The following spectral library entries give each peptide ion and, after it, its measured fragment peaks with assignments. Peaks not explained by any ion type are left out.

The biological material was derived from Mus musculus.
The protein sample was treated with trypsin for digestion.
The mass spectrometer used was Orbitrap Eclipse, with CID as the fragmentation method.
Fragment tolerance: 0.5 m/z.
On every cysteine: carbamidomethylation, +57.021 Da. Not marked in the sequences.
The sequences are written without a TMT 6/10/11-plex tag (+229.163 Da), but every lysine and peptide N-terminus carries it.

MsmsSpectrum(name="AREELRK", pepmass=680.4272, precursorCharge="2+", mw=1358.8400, mz_array=[376.2, 457.2, 493.0, 530.4, 586.4, 645.3, 671.8, 715.3, 774.5, 903.6, 984.5], intensity_array=[22, 3, 9, 3, 7, 23, 100, 15, 7, 4, 23], label=["y(1)", "b(2)", "b(6)(2+)", "y(6)(2+)", "b(3)", "y(3)", "precursor-H2O(2+)", "b(4)", "y(4)", "y(5)", "b(6)"])
Est. probability: 0.95

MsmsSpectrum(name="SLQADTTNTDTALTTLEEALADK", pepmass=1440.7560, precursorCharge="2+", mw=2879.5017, mz_array=[558.3, 562.3, 629.4, 675.4, 744.4, 745.4, 746.4, 875.5, 946.5, 1004.4, 1060.4, 1117.6, 1161.6, 1218.7, 1273.7, 1276.5, 1277.6, 1319.6, 1320.8, 1377.5, 1448.6, 1504.0, 1561.7, 1604.9, 1606.0, 1662.7, 1719.8, 1720.9, 1820.9], intensity_array=[24, 24, 15, 18, 91, 14, 27, 28, 16, 30, 26, 31, 20, 41, 16, 100, 29, 58, 19, 23, 14, 28, 48, 80, 31, 22, 21, 22, 19], label=["b(3)", "y(3)", "b(4)", "y(4)", "b(5)", "b(5) M+1", "y(5)", "y(6)", "b(7)", "y(7)", "b(8)", "y(8)", "b(9)", "y(9)", "y(22)-H2O(2+)", "b(10)", "b(10) M+1", "y(10)", "y(10) M+1", "b(11)", "b(12)", "y(12)", "b(13)", "y(13)", "y(13) M+1", "b(14)", "y(14)", "y(14) M+1", "y(15)"])
Est. probability: 0.99